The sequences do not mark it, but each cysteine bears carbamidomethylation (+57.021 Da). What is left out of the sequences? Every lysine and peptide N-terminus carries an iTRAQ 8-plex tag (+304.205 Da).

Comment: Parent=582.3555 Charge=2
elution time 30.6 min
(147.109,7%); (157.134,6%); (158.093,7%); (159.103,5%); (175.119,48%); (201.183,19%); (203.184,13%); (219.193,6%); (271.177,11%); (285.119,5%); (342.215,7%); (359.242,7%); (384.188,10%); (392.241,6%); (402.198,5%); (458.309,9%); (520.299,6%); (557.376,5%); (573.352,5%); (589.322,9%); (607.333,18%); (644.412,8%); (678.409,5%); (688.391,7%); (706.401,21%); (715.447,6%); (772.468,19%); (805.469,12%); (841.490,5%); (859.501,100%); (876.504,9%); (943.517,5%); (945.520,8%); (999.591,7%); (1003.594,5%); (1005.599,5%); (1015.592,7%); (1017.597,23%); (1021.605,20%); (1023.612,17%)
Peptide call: SGASVVAIR (confidence 0.99)
PTMs: only the fixed ones
Elemental formula: C43[13C]7H90N15[15N]O15
Share of listed intensity explained: 45%
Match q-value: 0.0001
Peak annotations: 175.119 y1 +R | 359.242 y3 +AI | 458.309 y4 +V | 557.376 y5 +V | 644.412 y6 +S | 715.447 y7 +A | 772.468 y8 +G | 392.241 b1 +S | 520.299 b3 +GA | 607.333 b4 +S | 706.401 b5 +V | 805.469 b6 +V | 876.504 b7 +A | 158.093 y1-NH3 | 271.177 y2-NH3 | 342.215 y3-NH3 | 589.322 b4-H2O | 688.391 b5-H2O | 678.409 a5 | 573.352 precursor-H2O 2+

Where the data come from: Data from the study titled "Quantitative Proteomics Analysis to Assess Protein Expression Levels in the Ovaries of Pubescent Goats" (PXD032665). Species sampled: Capra hircus. The digest was prepared with trypsin. Which instrument? Q Exactive HF.